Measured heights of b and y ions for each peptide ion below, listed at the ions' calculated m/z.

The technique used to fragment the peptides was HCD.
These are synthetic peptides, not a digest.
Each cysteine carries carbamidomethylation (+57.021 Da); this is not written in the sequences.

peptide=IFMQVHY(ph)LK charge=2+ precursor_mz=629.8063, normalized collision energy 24
147.113 150 y1
260.197 60 y2
261.160 569 b2
392.200 80 b3
434.210 50 y6^2
499.730 999 y7^2
503.227 230 y3
520.259 120 b4
556.754 10 b8^2
573.264 949 y8^2
619.327 100 b5
640.285 480 y4
739.354 340 y5
756.386 130 b6
867.412 200 y6
998.453 719 y7
1112.500 210 b8
1145.521 90 y8

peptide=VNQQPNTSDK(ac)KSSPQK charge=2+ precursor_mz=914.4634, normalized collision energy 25
214.119 40 b2
342.177 280 b3
372.224 180 y3
459.256 80 y4
470.236 340 b4
546.288 140 y5
679.849 170 y12^2
743.878 90 y13^2
782.379 30 b7
807.908 190 y14^2
841.411 20 b15^2
844.489 110 y7
864.929 150 y15^2
959.516 30 y8
984.438 30 b9
1046.548 90 y9
1147.595 80 y10
1358.691 999 y12
1369.671 30 b12
1456.703 100 b13

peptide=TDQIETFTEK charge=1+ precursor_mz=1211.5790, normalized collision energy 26
147.113 30 y1
276.155 50 y2
345.140 300 b3
377.203 260 y3
458.225 240 b4
524.271 579 y4
587.267 270 b5
625.319 999 y5
688.315 360 b6
754.362 629 y6
835.383 280 b7
867.446 200 y7
936.431 210 b8
995.504 539 y8
1065.474 160 b9
1110.531 40 y9

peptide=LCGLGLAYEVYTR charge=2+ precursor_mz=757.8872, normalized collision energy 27
175.119 30 y1
274.122 380 b2
276.167 50 y2
331.143 519 b3
439.230 140 y3
444.228 110 b4
501.249 120 b5
538.298 100 y4
614.333 90 b6
621.330 20 y11^2
667.341 200 y5
685.370 50 b7
701.345 150 y12^2
830.404 470 y6
901.441 729 y7
977.476 20 b9
1014.525 240 y8
1071.547 999 y9
1184.631 140 y10
1241.652 819 y11
1401.683 30 y12

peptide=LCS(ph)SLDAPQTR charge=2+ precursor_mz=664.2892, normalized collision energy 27
175.119 90 y1
274.122 450 b2
441.120 90 b3
501.278 999 y4
528.152 50 b4
572.315 769 y5
607.747 170 y10^2
687.342 879 y6
756.263 130 b6
800.426 300 y7
827.300 40 b7
887.458 290 y8
1054.456 460 y9
1214.487 50 y10

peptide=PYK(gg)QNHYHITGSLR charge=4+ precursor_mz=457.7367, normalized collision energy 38
175.119 310 y1
261.123 50 b2
288.203 60 y2
375.235 60 y3
392.227 70 y7^2
432.257 559 y4
441.714 40 b6^2
503.261 30 b3
533.304 999 y5
542.288 30 y9^2
591.776 30 b8^2
599.310 30 y10^2
631.320 30 b4
646.388 240 y6
745.363 40 b5
783.447 250 y7
882.422 50 b6
946.510 100 y8
1045.485 90 b7
1083.569 30 y9

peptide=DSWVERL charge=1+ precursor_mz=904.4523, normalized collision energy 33
203.066 10 b2
288.203 300 y2
389.146 410 b3
417.246 50 y3
488.214 160 b4
516.314 30 y4
617.257 40 b5
702.393 40 y5
773.358 210 b6
789.425 999 y6

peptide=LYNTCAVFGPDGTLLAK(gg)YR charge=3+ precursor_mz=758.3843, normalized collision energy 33
175.119 240 y1
277.155 190 b2
338.182 200 y2
391.198 100 b3
492.245 90 b4
575.814 50 y9^2
580.320 380 y3
624.341 599 y10^2
651.357 999 y4
652.852 230 y11^2
723.313 70 b6
726.386 120 y12^2
764.441 959 y5
822.381 110 b7
877.525 400 y6
891.454 70 y15^2
978.573 290 y7
1035.595 420 y8
1150.621 549 y9
1247.674 370 y10
1304.696 430 y11
1451.764 270 y12
1550.833 60 y13